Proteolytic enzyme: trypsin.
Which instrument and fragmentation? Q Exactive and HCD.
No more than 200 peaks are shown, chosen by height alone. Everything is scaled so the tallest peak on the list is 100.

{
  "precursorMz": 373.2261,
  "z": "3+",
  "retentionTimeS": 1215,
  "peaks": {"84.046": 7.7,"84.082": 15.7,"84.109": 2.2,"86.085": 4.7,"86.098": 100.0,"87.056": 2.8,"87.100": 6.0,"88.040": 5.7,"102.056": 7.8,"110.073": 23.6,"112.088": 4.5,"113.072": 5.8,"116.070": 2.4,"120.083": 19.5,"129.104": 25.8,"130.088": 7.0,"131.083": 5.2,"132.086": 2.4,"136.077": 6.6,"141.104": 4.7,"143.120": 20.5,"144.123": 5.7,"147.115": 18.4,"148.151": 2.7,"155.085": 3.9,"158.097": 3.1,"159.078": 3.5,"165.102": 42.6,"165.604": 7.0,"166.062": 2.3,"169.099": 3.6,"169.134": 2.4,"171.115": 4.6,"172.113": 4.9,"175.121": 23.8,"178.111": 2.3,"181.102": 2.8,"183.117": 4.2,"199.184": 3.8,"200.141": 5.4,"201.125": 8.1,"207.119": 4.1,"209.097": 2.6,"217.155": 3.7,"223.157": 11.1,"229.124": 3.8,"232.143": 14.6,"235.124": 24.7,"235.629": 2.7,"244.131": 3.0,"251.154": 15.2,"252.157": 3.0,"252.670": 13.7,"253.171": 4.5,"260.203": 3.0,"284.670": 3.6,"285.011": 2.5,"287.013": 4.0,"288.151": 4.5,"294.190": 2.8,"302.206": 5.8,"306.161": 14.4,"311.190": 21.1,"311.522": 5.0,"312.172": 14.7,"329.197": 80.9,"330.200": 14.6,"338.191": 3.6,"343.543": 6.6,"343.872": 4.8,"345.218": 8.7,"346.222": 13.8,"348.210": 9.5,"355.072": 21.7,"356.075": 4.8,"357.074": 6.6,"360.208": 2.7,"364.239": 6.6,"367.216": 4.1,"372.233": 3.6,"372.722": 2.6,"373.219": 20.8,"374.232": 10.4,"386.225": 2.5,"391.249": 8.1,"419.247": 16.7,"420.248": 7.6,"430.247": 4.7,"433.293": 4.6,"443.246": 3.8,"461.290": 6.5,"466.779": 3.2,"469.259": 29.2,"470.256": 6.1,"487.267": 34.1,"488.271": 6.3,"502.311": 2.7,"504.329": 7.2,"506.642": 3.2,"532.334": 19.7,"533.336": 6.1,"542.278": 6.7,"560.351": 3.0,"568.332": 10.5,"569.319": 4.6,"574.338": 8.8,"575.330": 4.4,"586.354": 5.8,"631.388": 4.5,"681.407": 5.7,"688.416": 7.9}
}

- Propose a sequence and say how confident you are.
  APHIIVGTPGR
Assignment confidence: 99%

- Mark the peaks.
  86.098 imm(L/I), 87.100 imm(L/I) isotope, 110.073 imm(H), 112.088 imm(R-NH3), 131.083 internal GT-CO, 141.104 a_2, 155.085 internal PG, 158.097 y_1-NH3, 159.078 internal GT, 165.102 y_3 2+, 165.604 y_3 2+ isotope, 169.099 b_2, 175.121 y_1, 223.157 internal HI-CO, 232.143 y_2, 251.154 internal HI, 252.157 internal HI isotope, 284.670 y_6-H2O 2+, 288.151 b_3-H2O, 306.161 b_3, 312.172 y_3-NH3, 329.197 y_3, 330.200 y_3 isotope, 348.210 internal PHI, 364.239 internal HII, 367.216 p-H2O 3+, 391.249 a_4, 419.247 b_4, 420.248 b_4 isotope, 430.247 y_4, 461.290 internal PHII, 466.779 y_9-NH3 2+, 469.259 y_5-H2O, 487.267 y_5, 488.271 y_5 isotope, 532.334 b_5, 533.336 b_5 isotope, 568.332 y_6-H2O, 569.319 y_6-NH3, 681.407 y_7-H2O, 688.416 b_7

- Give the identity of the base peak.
  It is imm(L/I) at m/z 86.098: the immonium ion of leucine or isoleucine.

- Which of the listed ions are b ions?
  b2, b3, b4, b5 and b7.